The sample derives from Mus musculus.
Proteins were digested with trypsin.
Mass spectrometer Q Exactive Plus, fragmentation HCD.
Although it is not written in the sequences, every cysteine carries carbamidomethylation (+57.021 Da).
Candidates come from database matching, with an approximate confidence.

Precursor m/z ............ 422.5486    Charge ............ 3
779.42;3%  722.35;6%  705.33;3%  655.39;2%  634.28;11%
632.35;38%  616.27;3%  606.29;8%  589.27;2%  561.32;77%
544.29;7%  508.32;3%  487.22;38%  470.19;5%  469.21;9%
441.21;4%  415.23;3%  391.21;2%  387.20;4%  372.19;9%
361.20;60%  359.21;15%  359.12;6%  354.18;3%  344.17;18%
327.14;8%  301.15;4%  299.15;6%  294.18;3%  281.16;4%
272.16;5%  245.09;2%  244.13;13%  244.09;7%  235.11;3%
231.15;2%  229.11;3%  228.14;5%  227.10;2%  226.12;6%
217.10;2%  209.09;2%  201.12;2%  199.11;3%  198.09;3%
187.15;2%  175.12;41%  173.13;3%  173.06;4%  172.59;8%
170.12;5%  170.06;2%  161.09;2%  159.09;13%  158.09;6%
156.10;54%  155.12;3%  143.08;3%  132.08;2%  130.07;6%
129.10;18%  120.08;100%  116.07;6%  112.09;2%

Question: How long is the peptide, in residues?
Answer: Its length is 10 residues.

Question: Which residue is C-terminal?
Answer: Arginine, symbol R.

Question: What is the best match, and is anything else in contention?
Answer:
  KDGADFAK[Lactyl]WR | 90%

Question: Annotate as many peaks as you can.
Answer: imm(R-NH3) 112.09, imm(F) 120.08, y1-NH3 158.09, imm(W) 159.09, y2-NH3²⁺ 172.59, int(DG) 173.06, y1 175.12, b2-H2O 226.12, b2-NH3 227.10, b5-H2O²⁺ 235.11, int(DGA) 244.09, b2 244.13, int(AK[Lactyl]) 272.16, y3²⁺ 281.16, b3 301.15, y2-NH3 344.17, b4-H2O 354.18, int(DGAD) 359.12, int(K[Lactyl]W-CO) 359.21, y2 361.20, b4 372.19, int(K[Lactyl]W) 387.20, b5-H2O 469.21, b5-NH3 470.19, b5 487.22, y3-NH3 544.29, y3 561.32, a6 606.29, b6-H2O 616.27, y4 632.35, b6 634.28, b7 705.33, y5 779.42

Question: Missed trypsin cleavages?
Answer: Total missed: 1 (after K1).

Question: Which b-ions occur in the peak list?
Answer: b2, b3, b4, b5, b6 and b7.